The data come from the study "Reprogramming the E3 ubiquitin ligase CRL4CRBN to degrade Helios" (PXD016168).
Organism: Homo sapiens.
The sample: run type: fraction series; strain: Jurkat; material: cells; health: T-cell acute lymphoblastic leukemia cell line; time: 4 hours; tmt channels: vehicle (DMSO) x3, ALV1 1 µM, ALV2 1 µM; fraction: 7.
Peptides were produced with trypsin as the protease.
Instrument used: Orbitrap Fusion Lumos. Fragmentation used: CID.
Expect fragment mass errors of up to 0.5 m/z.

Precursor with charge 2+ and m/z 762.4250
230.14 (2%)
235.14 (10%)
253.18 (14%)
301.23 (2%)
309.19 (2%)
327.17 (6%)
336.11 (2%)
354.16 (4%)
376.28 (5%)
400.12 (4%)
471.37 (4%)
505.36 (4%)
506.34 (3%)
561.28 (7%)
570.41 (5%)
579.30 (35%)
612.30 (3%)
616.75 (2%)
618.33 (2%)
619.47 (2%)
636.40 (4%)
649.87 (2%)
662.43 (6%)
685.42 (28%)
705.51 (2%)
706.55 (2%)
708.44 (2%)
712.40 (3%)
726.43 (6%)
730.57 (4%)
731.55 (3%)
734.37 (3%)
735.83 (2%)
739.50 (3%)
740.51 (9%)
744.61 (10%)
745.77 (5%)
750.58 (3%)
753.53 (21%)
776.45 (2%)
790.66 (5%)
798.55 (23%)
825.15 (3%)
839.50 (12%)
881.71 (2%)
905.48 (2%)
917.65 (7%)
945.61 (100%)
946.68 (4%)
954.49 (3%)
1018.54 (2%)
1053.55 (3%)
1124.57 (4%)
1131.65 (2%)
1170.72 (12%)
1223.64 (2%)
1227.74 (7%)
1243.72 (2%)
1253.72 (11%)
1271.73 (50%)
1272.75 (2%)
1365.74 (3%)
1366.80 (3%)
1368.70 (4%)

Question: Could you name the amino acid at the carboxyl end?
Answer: It is histidine (H).

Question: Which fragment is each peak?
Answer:
- 235.14: y2-H2O
- 253.18: y2
- 301.23: b1
- 354.16: y3
- 471.37: b3
- 561.28: y5-H2O
- 570.41: b4
- 579.30: y5
- 685.42: b5
- 708.44: y6-H2O
- 726.43: y6
- 753.53: precursor-H2O++
- 798.55: b6
- 839.50: y7
- 917.65: a7
- 945.61: b7
- 946.68: b7 13C
- 954.49: y8
- 1053.55: y9
- 1124.57: y10
- 1170.72: b9
- 1223.64: y11
- 1243.72: a10
- 1253.72: b10-H2O
- 1271.73: b10
- 1272.75: b10 13C
- 1368.70: b11

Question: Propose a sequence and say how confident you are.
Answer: (tmt)-AVAVDLFPQTPH [high]

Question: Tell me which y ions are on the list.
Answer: y2, y3, y5, y6, y7, y8, y9, y10 and y11.

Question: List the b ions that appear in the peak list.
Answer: b1, b3, b4, b5, b6, b7, b9, b10 and b11.

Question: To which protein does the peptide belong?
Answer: tRNA (uracil-5-)-methyltransferase homolog A (TRMT2A, Q8IZ69), residues 568 to 579.

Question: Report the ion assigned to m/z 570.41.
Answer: The m/z 570.41 peak is b4, meaning the first 4 residues (AVAV), charge 1+.